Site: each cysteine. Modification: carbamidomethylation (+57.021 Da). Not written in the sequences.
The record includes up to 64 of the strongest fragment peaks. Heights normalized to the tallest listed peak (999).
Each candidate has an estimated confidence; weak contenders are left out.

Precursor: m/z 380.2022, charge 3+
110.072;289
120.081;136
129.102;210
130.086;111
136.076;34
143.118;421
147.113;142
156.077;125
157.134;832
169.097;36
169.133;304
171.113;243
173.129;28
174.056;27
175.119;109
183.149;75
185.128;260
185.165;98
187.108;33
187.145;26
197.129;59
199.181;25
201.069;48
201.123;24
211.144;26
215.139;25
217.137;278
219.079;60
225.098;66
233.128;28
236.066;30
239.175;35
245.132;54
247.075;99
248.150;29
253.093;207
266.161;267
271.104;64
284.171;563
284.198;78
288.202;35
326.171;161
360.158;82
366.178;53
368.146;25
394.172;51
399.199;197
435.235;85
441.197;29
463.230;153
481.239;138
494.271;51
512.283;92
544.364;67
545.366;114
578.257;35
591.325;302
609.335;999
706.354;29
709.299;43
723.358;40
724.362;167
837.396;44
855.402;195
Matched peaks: 147.113 (y1), 284.171 (y2), 399.199 (y3), 512.283 (y4), 609.335 (y5), 724.362 (y6), 855.402 (y7), 171.113 (b2), 284.198 (b3), 129.102 (y1-H2O), 130.086 (y1-NH3), 266.161 (y2-H2O), 494.271 (y4-H2O), 591.325 (y5-H2O), 706.354 (y6-H2O), 837.396 (y7-H2O), 143.118 (a2), 157.134 (internal AI-CO), 183.149 (internal PL-CO), 185.128 (internal AI), 211.144 (internal PL), 217.137 (internal IM-CO), 219.079 (internal MD-CO), 225.098 (internal DH-CO), 245.132 (internal IM), 247.075 (internal MD), 253.093 (internal DH), 326.171 (internal DPL), 360.158 (internal IMD), 366.178 (internal LDH), 441.197 (internal DPLD), 463.230 (internal PLDH), 110.072 (Imm-H)
Top hit: VAIMDPLDHK [high, 99%]
Formula: C50H83N13O15S
Calculated monoisotopic mass: 1137.5852 Da
Bond coverage: 8 of 9
Neutral mass: 1137.585 Da
Order taken from the database: V1-A2

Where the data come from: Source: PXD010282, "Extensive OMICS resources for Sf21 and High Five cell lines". Organisms in this study: Spodoptera frugiperda and Trichoplusia ni. Sample conditions: strain: Sf21; material: cells; extract: tryptic peptides, high pH reversed-phase prefractionated; method: MaxQuant Andromeda peak list, HCD FTMS. The digesting enzyme was trypsin. Fragments with a clear isotope pattern were recalculated as singly charged ions.